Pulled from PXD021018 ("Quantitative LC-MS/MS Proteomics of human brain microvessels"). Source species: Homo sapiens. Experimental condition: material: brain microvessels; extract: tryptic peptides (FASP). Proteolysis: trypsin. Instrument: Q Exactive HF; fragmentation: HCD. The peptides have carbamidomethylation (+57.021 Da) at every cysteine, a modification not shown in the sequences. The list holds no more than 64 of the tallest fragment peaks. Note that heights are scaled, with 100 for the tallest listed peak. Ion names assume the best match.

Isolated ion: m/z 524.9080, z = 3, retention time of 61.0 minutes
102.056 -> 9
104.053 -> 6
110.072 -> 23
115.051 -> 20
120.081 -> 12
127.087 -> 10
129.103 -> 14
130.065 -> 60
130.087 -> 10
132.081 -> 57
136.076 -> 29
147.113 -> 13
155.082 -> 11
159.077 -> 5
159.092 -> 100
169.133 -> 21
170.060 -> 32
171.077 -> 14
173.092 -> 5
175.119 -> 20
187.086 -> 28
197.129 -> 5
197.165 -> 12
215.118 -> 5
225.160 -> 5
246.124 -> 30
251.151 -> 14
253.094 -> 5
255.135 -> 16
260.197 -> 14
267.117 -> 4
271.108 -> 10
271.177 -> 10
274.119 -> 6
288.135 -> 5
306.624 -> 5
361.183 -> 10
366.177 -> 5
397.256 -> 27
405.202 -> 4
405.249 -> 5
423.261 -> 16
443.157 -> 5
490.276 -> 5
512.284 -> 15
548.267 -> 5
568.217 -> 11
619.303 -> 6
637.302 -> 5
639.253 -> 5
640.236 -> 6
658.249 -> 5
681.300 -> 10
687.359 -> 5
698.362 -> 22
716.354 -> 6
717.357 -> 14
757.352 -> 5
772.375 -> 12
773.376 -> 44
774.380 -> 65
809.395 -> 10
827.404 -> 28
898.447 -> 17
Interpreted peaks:
mz,ion
147.113,y1 +K
260.197,y2 +L
397.256,y3 +H
512.284,y4 +D
698.362,y5 +W
827.404,y6 +E
898.447,y7 +A
288.135,b2 +WT
129.103,y1-H2O
130.087,y1-NH3
809.395,y6-H2O
405.202,y6-H2O²⁺
548.267,y9-H2O²⁺
658.249,b6-NH3
366.177,int DHL
568.217,int EWDH
102.056,imm E
110.072,imm H
159.092,imm W
Possible sequences:
  WTGDNTAEWDHLK | very high
Molecular formula: C70H97N19O23
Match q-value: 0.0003
Species: Homo sapiens
Precursor neutral mass: 1571.702 Da
Cleavage: one end was not made by the enzyme
Order not shown by the fragments: W1-T2, G3-T6